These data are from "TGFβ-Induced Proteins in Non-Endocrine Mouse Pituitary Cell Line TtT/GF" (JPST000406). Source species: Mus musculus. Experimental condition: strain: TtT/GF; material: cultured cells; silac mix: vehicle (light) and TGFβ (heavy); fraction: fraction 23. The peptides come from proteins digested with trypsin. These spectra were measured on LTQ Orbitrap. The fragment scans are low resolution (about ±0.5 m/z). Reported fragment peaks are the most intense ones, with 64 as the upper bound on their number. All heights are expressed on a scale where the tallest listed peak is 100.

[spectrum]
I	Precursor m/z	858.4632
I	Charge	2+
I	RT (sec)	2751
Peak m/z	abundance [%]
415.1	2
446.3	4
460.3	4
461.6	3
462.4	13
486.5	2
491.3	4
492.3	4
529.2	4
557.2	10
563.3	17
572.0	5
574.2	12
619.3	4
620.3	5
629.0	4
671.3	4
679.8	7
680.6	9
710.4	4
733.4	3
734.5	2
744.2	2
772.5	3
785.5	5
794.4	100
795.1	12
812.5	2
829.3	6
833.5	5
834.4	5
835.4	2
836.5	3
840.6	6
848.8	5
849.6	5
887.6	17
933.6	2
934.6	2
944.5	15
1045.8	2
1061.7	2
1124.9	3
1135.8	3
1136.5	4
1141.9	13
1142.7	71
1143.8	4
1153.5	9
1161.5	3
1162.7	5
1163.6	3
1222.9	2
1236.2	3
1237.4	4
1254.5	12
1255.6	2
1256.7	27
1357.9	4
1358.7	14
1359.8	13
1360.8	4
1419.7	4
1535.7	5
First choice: GAPAYNPTGPQVTPLAR[+6.0201], 0.99
PTMs: a heavy SILAC label on R17 | Molecular formula: C70[13C]6H120N22O23 | Matched intensity: 66% | Cleavages seen: 10 of 16 | Residues the ladder does not order: G1-A2, P3-A4, P10-V12, P14-A16
Ions assigned:
794.4 → y15 2+
1142.7 → y11
1256.7 → y12
887.6 → y8
563.3 → y5
944.5 → y9
462.4 → y4
574.2 → b6
1254.5 → b13
557.2 → b6-NH3
1153.5 → b12
829.3 → b9
849.6 → parent-H2O 2+
572.0 → y11 2+
1535.7 → b16
460.3 → b5
1419.7 → y13
629.0 → y12 2+
1136.5 → b12-NH3
710.4 → y13 2+
1143.8 → y11 iso1
671.3 → b7
1255.6 → b13 iso1
812.5 → b9-NH3
1045.8 → y10